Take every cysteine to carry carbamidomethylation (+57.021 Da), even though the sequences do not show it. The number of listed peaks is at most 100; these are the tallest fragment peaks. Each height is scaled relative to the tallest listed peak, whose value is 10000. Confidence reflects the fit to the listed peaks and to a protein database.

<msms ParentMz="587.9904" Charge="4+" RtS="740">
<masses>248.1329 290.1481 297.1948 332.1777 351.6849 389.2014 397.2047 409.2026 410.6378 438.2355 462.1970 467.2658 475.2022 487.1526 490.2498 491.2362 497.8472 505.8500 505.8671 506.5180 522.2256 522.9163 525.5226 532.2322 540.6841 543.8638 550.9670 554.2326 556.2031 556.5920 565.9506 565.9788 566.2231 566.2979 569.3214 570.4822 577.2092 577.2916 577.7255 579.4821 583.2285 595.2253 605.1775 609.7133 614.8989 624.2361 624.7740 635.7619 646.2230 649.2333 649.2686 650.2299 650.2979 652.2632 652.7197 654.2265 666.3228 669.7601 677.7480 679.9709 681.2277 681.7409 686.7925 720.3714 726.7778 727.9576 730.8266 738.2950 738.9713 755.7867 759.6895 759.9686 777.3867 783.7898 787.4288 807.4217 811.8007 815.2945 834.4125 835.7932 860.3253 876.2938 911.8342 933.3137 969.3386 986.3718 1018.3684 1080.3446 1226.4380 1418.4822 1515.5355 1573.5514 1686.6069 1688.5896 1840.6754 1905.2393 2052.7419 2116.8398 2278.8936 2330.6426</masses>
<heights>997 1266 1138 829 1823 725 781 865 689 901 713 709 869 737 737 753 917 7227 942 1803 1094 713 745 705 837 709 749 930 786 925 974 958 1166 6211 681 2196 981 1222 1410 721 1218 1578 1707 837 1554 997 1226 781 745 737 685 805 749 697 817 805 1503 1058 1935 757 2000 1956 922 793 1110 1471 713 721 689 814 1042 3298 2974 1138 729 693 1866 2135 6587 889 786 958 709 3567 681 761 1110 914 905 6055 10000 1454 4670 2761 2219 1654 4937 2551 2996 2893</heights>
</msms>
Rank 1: APKPDGPGGGPGGSHM(ox)GGNY(ph)GDDR [firm, 99%]
Calculated monoisotopic mass: 2347.9277 Da
Share of listed intensity explained: 54%
Protein match: RNA-binding protein FUS (FUS, P35637)
Residues: 449-472
Observed mass: 2347.932 Da
Residues whose order the peaks leave open: P2-K3, P4-D5, S14-H15, G18-Y20, G21-D22, D23-R24
Ions assigned:
m/z 290.1481: y2
m/z 297.1948: b3
m/z 332.1777: b7++
m/z 351.6849: b8-H2O++
m/z 389.2014: b9++
m/z 409.2026: b10-NH3++
m/z 438.2355: int(PKPD)
m/z 462.1970: y4
m/z 505.8500: y14+++
m/z 540.6841: y9++
m/z 543.8638: y16+++
m/z 566.2979: b6
m/z 583.2285: int(PGGSHM(ox))
m/z 595.2253: y18+++
m/z 649.2333: y12-CH4SO++
m/z 652.7197: y11++
m/z 681.2277: y12++
m/z 720.3714: b8
m/z 759.9686: y23+++
m/z 777.3867: b9
m/z 815.2945: y16++
m/z 834.4125: b10
m/z 876.2938: y7
m/z 911.8342: y19-H2O++
m/z 933.3137: y8
m/z 969.3386: y20-H2O++
m/z 1018.3684: y21-NH3++
m/z 1080.3446: y9
m/z 1418.4822: y13
m/z 1515.5355: y14
m/z 1686.6069: y17
m/z 1840.6754: y19
m/z 2052.7419: y21
m/z 2116.8398: y22-CH4SO

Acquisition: The sample was prepared from Homo sapiens. The sample: strain: HEK293T; material: cell lysate; extract: TiO2 phosphopeptide enrichment. Peptides were generated by digestion with trypsin.